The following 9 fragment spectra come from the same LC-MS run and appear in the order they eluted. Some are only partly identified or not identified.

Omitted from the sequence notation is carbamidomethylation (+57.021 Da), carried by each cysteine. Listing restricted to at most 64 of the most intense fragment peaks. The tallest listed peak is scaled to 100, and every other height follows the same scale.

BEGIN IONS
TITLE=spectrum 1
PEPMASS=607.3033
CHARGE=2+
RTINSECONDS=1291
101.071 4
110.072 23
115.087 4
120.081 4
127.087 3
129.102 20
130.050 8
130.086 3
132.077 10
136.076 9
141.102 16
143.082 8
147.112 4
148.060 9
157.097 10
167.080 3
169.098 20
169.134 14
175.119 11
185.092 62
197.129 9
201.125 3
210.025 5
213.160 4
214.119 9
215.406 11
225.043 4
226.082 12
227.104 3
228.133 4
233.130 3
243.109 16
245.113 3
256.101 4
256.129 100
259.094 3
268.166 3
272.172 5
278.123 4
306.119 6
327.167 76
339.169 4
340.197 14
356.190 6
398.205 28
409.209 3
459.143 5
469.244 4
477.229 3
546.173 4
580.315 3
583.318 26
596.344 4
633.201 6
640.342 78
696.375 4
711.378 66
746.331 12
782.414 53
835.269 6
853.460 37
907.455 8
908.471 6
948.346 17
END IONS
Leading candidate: not identified
Observed mass: 1212.592 Da

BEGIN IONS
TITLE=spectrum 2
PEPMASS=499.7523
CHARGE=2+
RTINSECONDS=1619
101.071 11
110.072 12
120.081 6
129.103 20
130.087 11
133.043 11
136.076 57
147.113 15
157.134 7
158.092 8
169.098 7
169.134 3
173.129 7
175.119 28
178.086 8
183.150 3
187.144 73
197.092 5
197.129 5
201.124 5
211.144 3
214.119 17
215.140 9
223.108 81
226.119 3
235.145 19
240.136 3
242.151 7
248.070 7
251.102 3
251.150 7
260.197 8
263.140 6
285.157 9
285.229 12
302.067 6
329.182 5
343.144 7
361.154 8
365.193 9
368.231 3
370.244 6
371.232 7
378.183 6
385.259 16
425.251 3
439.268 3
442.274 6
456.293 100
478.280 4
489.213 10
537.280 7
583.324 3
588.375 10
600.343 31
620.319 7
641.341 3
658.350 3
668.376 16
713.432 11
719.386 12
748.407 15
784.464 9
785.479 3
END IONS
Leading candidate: none found
Observed mass: 997.490 Da

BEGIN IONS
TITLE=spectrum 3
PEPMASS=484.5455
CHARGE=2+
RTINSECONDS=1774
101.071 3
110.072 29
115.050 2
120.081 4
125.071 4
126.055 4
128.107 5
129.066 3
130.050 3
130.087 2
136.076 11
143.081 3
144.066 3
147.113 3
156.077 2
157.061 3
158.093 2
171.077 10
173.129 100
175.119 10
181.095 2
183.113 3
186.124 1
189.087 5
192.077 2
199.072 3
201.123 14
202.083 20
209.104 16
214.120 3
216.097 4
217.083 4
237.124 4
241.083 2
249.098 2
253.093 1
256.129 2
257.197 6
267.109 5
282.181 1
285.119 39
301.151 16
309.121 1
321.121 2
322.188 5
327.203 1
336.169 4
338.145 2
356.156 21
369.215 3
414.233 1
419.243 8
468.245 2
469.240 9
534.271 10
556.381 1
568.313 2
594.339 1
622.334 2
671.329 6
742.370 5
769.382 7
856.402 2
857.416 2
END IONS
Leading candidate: unidentified
Observed mass: 967.076 Da

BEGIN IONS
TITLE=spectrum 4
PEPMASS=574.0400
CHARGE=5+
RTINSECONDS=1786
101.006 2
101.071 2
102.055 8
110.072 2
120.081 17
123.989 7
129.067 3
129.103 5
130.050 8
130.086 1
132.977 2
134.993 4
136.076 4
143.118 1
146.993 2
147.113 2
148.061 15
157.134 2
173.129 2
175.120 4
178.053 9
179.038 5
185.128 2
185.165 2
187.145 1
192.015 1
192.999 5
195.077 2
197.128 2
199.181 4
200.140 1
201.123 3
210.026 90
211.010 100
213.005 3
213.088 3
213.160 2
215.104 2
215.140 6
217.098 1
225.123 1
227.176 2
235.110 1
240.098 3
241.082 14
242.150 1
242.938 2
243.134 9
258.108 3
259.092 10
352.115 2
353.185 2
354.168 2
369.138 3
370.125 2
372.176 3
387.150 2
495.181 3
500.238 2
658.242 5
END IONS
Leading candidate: no peptide assigned
Observed mass: 2865.164 Da

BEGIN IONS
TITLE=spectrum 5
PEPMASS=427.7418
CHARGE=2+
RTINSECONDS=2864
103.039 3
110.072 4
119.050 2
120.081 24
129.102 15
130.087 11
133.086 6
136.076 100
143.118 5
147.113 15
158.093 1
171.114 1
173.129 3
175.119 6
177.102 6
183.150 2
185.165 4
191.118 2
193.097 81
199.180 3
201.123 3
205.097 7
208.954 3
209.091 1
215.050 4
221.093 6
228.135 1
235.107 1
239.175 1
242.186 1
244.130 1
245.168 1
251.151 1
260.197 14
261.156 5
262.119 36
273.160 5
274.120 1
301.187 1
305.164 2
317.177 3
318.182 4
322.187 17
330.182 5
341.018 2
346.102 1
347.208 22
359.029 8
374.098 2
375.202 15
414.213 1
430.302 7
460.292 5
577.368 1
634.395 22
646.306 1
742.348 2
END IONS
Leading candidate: GYGFGLIK, probability 80% / anything else, probability 20%
Observed mass: 853.469 Da
Annotation: 120.081 Imm-F; 129.102 y1-H2O+; 130.087 y1-NH3+; 136.076 Imm-Y; 143.118 int GL-CO; 147.113 y1+; 171.114 int GL; 177.102 int GF-CO; 193.097 a2+; 205.097 int GF; 221.093 b2+; 242.186 y2-H2O+; 260.197 y2+; 262.119 int GFG; 318.182 int FGL; 375.202 int GFGL; 430.302 y4+; 577.368 y5+; 634.395 y6+

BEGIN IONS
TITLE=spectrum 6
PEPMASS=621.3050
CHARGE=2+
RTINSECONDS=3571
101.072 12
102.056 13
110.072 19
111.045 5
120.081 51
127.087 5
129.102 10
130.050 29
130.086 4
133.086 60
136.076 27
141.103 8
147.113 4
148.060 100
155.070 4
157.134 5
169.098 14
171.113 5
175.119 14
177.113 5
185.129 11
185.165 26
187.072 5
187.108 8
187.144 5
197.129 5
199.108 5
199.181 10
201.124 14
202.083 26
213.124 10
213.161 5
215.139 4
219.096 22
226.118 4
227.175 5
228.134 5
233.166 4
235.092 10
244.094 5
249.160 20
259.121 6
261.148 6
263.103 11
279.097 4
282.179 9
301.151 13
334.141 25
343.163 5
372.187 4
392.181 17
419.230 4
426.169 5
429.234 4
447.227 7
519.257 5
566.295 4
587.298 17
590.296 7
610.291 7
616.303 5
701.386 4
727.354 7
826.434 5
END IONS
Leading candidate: no reliable match
Observed mass: 1240.595 Da

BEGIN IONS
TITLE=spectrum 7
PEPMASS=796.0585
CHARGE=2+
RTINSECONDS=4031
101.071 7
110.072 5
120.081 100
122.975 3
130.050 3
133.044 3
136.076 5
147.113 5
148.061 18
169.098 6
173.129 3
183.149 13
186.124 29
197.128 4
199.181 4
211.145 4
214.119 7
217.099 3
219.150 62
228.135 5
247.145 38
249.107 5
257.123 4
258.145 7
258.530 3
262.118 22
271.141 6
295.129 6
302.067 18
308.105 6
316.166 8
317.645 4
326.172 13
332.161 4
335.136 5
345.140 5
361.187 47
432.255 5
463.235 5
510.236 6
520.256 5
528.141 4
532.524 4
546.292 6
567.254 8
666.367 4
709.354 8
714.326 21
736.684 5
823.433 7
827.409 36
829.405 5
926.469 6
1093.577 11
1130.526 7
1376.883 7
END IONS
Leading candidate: no peptide assigned
Observed mass: 1590.102 Da

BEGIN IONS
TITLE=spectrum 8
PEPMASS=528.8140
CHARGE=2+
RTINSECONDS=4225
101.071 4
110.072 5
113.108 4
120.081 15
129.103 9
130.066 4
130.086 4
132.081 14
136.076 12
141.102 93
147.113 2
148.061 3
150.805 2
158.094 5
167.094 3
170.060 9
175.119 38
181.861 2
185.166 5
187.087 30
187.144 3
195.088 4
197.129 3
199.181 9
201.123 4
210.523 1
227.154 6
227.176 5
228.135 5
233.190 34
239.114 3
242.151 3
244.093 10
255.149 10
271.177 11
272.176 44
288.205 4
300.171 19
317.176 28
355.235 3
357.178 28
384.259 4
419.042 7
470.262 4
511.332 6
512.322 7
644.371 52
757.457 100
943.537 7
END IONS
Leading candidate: LWLDQLLR, probability 90%
Calculated monoisotopic mass: 1055.6128 Da
Error: +0.6 ppm
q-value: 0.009
Observed mass: 1055.613 Da
Annotation: 101.071 Imm-Q; 158.094 y1-NH3+; 175.119 y1+; 199.181 int LL-CO; 227.176 int LL; 242.151 int QL; 244.093 int DQ; 271.177 y2-NH3+; 272.176 a2+; 288.205 y2+; 300.171 b2+; 355.235 int QLL; 357.178 int LDQ; 384.259 y3-NH3+; 470.262 int LDQL; 511.332 y4-H2O+; 512.322 y4-NH3+; 644.371 y5+; 757.457 y6+; 943.537 y7+

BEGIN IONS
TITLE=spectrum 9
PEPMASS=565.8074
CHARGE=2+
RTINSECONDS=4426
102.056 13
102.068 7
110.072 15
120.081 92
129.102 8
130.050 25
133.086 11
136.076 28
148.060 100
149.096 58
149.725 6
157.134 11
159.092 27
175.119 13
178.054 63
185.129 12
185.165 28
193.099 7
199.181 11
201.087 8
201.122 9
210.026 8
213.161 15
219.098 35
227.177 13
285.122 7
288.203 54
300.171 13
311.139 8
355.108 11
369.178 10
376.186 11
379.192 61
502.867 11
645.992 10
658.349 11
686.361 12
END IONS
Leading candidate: none found
Observed mass: 1129.600 Da

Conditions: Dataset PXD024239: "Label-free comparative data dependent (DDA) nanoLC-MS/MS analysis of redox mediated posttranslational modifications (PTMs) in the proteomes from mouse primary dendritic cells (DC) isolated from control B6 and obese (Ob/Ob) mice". The material is from Mus musculus. The digestion used trypsin. Note that the instrument was Q Exactive HF.